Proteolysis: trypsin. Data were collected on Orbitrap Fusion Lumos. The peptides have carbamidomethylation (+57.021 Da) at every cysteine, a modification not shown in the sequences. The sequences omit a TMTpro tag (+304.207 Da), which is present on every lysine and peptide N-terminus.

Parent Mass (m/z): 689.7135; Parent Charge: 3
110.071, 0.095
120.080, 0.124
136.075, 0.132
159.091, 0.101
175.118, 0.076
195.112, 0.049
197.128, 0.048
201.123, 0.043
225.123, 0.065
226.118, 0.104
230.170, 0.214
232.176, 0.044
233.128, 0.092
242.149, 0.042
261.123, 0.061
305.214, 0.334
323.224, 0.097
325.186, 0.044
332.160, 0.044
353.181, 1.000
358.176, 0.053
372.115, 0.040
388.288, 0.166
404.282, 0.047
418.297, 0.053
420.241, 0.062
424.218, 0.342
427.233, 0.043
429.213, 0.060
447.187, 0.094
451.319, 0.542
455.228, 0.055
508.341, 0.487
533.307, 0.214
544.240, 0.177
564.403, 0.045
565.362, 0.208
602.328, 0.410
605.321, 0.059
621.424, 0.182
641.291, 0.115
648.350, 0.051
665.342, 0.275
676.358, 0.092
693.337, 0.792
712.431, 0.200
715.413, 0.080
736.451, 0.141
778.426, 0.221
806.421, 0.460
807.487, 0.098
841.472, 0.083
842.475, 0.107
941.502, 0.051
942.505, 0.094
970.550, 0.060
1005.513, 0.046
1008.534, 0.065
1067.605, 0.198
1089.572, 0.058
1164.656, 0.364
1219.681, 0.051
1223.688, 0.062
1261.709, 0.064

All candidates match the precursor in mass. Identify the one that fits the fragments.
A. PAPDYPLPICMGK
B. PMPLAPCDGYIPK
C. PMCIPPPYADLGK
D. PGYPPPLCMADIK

Candidate C, PMCIPPPYADLGK.

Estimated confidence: 99%
Ion assignments: 136.075 Imm-Y, 195.112 PP internal, 233.128 PY-CO internal, 261.123 PY internal, 305.214 tag ion, 332.160 PYA internal, 358.176 PPY internal, 429.213 PPYA internal, 447.187 PYAD internal, 451.319 y1+, 455.228 PPPY internal, 508.341 y2+, 533.307 b2+, 544.240 PPYAD internal, 621.424 y3+, 641.291 PPPYAD internal, 665.342 a3+, 693.337 b3+, 736.451 y4+, 778.426 a4+, 806.421 b4+, 807.487 y5+, 970.550 y6+, 1067.605 y7+, 1164.656 y8+, 1261.709 y9+